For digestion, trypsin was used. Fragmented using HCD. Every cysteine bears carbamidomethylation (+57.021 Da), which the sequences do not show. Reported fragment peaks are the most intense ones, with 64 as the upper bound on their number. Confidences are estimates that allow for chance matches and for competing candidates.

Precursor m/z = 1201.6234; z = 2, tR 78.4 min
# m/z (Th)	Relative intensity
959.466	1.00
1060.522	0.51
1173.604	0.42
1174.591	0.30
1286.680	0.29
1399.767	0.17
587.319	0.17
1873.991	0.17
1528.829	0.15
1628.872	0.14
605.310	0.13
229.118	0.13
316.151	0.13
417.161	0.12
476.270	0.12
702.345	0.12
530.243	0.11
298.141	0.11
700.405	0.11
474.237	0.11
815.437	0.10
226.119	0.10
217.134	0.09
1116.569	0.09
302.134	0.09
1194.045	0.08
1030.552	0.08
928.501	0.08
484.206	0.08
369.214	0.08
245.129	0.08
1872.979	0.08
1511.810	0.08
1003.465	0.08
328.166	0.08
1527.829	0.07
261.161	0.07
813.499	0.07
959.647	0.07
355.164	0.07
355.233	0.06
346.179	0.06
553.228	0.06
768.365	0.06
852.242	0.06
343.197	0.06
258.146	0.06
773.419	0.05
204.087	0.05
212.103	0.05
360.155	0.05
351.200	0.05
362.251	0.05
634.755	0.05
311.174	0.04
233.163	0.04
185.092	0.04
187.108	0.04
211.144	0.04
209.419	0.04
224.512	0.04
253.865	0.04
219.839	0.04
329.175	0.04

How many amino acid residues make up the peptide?
A total of 21 residues.

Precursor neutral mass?
2401.232 Da, which is the difference m/z − 1.00728 multiplied by 2.

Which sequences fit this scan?
IDSVDPFTQLLLTPQEESIEK, firm

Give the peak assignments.
476.270 -> y4 | 605.310 -> y5 | 959.466 -> y8 | 1060.522 -> y9 | 1173.604 -> y10 | 1286.680 -> y11 | 1399.767 -> y12 | 1527.829 -> y13 | 1628.872 -> y14 | 1872.979 -> y16 | 229.118 -> b2 | 316.151 -> b3 | 530.243 -> b5 | 1003.465 -> b9 | 1116.569 -> b10 | 258.146 -> y2-H2O | 928.501 -> y16-NH3^2 | 298.141 -> b3-H2O | 187.108 -> SV internal | 217.134 -> PF-CO internal | 226.119 -> PQ internal | 245.129 -> PF internal | 302.134 -> DSV internal | 343.197 -> TQL internal | 355.233 -> QLL internal | 360.155 -> DPF internal | 417.161 -> DSVD internal | 474.237 -> PFTQ internal | 484.206 -> PQEE internal | 587.319 -> PFTQL internal | 700.405 -> PFTQLL internal | 1873.991 -> y16 iso1